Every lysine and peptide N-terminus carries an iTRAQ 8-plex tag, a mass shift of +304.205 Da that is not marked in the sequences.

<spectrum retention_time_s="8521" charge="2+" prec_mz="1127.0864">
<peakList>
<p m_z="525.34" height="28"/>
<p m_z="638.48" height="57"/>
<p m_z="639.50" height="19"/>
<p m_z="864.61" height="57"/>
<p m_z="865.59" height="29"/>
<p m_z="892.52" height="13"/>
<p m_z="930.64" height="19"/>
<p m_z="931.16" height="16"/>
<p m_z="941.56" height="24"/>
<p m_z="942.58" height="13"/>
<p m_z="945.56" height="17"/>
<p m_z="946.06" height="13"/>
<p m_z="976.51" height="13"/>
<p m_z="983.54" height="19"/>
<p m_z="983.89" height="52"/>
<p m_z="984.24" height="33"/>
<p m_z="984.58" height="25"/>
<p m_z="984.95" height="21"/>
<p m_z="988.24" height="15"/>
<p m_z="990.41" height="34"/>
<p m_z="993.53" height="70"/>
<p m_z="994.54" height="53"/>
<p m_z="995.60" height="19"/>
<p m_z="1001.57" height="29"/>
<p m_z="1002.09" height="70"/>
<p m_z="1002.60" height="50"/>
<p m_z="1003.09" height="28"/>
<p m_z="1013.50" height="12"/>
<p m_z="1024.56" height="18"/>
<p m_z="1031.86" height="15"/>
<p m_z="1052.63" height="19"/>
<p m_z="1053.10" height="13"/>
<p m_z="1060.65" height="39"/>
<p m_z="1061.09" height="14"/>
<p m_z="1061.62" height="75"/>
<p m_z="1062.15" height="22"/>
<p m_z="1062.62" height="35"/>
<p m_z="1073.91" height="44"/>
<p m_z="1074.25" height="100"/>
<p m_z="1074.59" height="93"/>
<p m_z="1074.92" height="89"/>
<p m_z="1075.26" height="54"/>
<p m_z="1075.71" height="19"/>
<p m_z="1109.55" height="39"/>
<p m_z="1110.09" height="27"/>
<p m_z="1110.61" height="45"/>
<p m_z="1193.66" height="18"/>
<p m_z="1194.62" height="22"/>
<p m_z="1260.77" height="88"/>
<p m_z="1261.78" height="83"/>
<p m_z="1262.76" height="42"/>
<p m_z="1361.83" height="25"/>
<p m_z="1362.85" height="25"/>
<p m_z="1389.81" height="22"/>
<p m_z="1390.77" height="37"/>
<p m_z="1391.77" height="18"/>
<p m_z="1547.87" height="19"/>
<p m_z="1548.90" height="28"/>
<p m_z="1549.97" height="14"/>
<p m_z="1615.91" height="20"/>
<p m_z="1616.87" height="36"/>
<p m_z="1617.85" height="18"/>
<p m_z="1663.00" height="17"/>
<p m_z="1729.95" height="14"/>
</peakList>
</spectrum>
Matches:
- GYLPEPVTVTWNSGTLTN (85%)
Modifications: only the fixed ones; Formula: C95[13C]7H157N24[15N]O32; Cleavages seen: 7 of 17; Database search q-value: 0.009; Precursor neutral mass: 2252.158 Da; Specificity: one end was not made by the enzyme
Fragment matches: 525.34: b(2), 638.48: b(3), 639.50: b(3) iso1, 864.61: b(5), 865.59: b(5) iso1, 892.52: y(8), 976.51: y(9)-NH3, 993.53: y(9), 994.54: y(9) iso1, 1060.65: b(7), 1193.66: y(11), 1260.77: b(9), 1261.78: b(9) iso1, 1361.83: b(10), 1362.85: b(10) iso1, 1389.81: y(13), 1547.87: b(11), 1615.91: y(15)

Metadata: The sample was taken from Mus musculus. Sample conditions: strain: Ht22; material: cells; extract: PI3K p85 immunoprecipitate; mixed channels: astrocyte conditioned media x3, cell-free media x3, blocking-peptide negative control. The proteins had been digested by trypsin. Mass spectrometer: Orbitrap Fusion. Fragmentation method: CID. Fragment masses are of low resolution, good to about 0.5 m/z.